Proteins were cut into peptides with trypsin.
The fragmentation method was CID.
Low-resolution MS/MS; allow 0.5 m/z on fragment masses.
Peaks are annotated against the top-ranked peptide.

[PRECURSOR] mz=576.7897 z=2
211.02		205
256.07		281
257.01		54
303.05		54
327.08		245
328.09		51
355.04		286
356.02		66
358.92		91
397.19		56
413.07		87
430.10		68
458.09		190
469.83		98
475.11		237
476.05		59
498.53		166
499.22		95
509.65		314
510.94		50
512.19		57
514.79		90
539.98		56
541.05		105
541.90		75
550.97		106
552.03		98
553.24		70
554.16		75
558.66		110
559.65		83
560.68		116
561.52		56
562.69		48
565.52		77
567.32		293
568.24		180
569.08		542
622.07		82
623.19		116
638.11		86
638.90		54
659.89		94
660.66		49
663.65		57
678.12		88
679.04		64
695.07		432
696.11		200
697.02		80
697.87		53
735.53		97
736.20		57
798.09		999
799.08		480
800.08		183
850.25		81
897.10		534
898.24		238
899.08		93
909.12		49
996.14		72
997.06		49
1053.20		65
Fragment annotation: y3 +VGK at 303.05 | y5 +GD at 475.11 | y6 +Y at 638.11 | y7 +G at 695.07 | y8 +C at 798.09 | y9 +V at 897.10 | y10 2+ +V at 498.53 | y11 +G at 1053.20 | b3 +VGV at 256.07 | b4 +V at 355.04 | b5 +C at 458.09 | b7 +GY at 678.12 | b9 +GD at 850.25 | a4 at 327.08 | a5 at 430.10 | b4 isotope at 356.02 | y5 isotope at 476.05 | y7 isotope at 696.11 | y8 isotope at 799.08 | y9 isotope at 898.24
Peptide: VGVVCGYGDVGK - confident
PTMs: none
Calculated monoisotopic mass: 1151.5645 Da
Measured neutral mass: 1151.565 Da